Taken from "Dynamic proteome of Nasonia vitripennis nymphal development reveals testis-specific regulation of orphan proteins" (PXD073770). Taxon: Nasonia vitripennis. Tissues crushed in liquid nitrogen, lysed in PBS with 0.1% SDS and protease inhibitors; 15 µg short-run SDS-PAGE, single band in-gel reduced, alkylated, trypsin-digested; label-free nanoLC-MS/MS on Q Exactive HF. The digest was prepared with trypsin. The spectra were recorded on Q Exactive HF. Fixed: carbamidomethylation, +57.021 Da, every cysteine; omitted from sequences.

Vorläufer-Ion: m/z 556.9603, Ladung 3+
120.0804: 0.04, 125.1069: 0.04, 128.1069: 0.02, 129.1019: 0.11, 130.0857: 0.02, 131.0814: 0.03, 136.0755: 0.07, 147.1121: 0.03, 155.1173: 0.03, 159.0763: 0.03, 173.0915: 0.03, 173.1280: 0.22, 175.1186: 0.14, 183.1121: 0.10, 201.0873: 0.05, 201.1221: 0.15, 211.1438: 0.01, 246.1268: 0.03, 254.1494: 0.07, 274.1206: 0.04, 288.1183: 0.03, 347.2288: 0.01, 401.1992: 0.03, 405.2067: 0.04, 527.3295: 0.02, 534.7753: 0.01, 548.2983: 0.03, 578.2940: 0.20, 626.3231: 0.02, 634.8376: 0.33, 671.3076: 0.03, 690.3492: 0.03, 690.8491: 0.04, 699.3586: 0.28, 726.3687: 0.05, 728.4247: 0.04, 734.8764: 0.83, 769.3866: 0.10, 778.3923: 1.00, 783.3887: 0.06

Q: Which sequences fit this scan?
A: LSAELSQLRHETER [99%]

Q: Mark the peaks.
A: int(SA-CO) = 131.0814; int(SA) = 159.0763; int(AE-CO) = 173.0915; a2 = 173.1280; y1 = 175.1186; b2-H2O = 183.1121; int(AE) = 201.0873; b2 = 201.1221; b3-H2O = 254.1494; int(SAE) = 288.1183; b4 = 401.1992; y3 = 405.2067; y8(2+) = 534.7753; y9(2+) = 578.2940; y10-NH3(2+) = 626.3231; y10(2+) = 634.8376; y5 = 671.3076; y11-H2O(2+) = 690.3492; y11-NH3(2+) = 690.8491; y11(2+) = 699.3586; y12-NH3(2+) = 726.3687; y12(2+) = 734.8764; y13-H2O(2+) = 769.3866; y13(2+) = 778.3923

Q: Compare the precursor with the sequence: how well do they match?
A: Using the theoretical m/z of 556.9603, one obtains an error of 0.0 ppm.

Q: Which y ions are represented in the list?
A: y1, y3, y5, y8, y9, y10, y11, y12 and y13.